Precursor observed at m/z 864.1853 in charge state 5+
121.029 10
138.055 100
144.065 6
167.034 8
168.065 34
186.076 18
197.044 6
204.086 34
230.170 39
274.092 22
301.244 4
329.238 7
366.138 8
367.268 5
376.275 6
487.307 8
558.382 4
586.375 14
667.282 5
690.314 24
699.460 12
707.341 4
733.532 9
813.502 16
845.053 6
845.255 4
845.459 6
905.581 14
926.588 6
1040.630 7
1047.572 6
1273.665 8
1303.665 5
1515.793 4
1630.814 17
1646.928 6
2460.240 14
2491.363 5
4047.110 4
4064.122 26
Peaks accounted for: no assignments
Peptide candidates: none found
Observed mass: 4315.890 Da

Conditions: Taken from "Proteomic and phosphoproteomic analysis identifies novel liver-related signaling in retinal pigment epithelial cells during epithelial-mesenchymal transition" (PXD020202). Source organism: Homo sapiens. The peptides result from digestion with trypsin. Instrument: Q Exactive. These are deconvoluted peaks, so an ion of higher charge, the precursor included, can appear at its 1+ m/z.